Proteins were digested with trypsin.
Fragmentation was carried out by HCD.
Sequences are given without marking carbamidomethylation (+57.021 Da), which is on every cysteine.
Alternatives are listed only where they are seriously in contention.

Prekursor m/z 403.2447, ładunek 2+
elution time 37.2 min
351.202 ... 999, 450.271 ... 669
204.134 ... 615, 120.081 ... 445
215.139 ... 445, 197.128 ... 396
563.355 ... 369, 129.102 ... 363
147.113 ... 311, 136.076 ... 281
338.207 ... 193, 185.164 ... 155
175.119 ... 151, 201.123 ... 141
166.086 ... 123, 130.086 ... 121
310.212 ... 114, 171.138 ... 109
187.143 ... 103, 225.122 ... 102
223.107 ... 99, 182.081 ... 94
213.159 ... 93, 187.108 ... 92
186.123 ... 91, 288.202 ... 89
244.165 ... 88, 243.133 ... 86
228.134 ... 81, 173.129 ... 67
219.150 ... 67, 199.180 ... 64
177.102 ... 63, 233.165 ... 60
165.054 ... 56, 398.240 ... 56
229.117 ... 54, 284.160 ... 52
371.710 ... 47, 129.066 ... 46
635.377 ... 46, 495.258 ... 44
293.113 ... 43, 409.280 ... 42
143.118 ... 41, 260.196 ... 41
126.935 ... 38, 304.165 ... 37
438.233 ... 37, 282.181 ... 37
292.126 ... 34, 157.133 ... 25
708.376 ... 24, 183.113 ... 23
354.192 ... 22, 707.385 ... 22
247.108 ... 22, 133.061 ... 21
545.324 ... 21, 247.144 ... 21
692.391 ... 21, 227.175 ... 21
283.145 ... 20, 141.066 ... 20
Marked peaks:
ion	m/z
y(1) +K	147.113
y(2) +G	204.134
y(3) +F	351.202
y(4) +V	450.271
y(5) +L	563.355
y(5)²⁺	282.181
b(2) +EI	243.133
y(1)-H2O	129.102
y(1)-NH3	130.086
y(2)-H2O	186.123
y(2)-NH3	187.108
b(2)-H2O	225.122
b(3)-H2O	338.207
a(2)	215.139
internal-LV-CO	185.164
internal-IL-CO	199.180
internal-LV	213.159
internal-VF-CO	219.150
internal-IL	227.175
internal-VF	247.144
internal-VFG	304.165
imm(F)	120.081
Sequences that fit: {"EILVFGK": 0.95}
PTMs: none; Molecular formula: C39H64N8O10; Error: +0.4 ppm; Cleavages seen: 5 of 6; Neutral mass: 804.475 Da